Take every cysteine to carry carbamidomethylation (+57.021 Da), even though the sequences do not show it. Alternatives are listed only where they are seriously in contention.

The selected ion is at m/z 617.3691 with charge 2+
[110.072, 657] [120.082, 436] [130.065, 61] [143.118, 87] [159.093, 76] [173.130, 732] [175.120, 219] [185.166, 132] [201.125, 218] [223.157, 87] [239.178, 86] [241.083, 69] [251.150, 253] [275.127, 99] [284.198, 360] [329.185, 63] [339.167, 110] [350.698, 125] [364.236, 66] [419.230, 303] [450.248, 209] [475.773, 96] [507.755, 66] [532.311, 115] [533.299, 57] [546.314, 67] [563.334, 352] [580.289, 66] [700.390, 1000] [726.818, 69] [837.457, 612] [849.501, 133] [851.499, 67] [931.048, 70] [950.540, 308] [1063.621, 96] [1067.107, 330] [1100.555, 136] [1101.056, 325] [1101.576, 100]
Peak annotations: y_1 (175.120) | y_3 (450.248) | y_4 (563.334) | y_5 (700.390) | y_5 2+ (350.698) | y_6 (837.457) | y_6 2+ (419.230) | y_7 (950.540) | y_7 2+ (475.773) | y_8 (1063.621) | y_8 2+ (532.311) | b_3 (284.198) | y_4-NH3 (546.314) | a_2 (143.118) | internal LH-CO (223.157) | internal LH (251.150) | internal HH (275.127) | internal ILH (364.236) | imm. H (110.072) | imm. F (120.082)
Peptide matches:
#1 GLILHHLFQR | 99%
Bonds covered: 7 of 9
Source protein: Gamma-parvin (PARVG, Q9HBI0)
Species: Homo sapiens
Neutral mass: 1232.724 Da

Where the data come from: Sample from Homo sapiens. Peptide fragmentation: HCD.